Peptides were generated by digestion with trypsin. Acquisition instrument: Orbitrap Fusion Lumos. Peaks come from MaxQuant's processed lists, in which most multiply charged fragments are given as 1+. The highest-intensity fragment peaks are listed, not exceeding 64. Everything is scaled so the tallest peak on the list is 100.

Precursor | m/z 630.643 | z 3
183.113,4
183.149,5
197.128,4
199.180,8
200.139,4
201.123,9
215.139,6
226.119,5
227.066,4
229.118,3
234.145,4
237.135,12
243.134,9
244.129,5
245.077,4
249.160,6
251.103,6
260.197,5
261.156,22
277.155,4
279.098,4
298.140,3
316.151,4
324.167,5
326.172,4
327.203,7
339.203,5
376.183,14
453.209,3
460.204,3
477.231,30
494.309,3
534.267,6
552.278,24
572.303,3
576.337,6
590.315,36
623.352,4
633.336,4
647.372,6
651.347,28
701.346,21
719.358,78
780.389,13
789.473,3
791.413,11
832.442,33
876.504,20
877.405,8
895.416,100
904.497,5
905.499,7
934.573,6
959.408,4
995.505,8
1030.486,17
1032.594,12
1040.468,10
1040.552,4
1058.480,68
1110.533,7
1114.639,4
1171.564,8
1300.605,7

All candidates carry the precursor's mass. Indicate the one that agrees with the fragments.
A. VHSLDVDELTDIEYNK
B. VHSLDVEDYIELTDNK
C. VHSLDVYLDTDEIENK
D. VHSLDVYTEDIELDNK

Choose B, VHSLDVEDYIELTDNK. b and y ion matches: 8 for A, 17 for B, 6 for C and 7 for D.

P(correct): 0.99
Assigned peaks:
895.416	b8
719.358	y6
1058.480	b9
590.315	y5
832.442	y7
477.231	y4
651.347	b6
552.278	b5
261.156	y2
701.346	y6-H2O
1030.486	a9
376.183	y3
780.389	b7
237.135	b2
1040.468	b9-H2O
201.123	int. SL
243.134	int. IE
877.405	b8-H2O
995.505	y8
1171.564	b10
1300.605	b11
1110.533	y9
249.160	int. YI-CO
251.103	int. DY-CO
534.267	b5-H2O
215.139	int. LT
324.167	b3
244.129	y2-NH3
197.128	int. LT-H2O
633.336	b6-H2O
279.098	int. DY
245.077	int. ED
227.066	int. ED-H2O
277.155	int. YI
316.151	int. SLD
623.352	a6
183.113	int. SL-H2O
572.303	y5-H2O
229.118	int. LD
298.140	int. SLD-H2O
460.204	y4-NH3
453.209	int. HSLD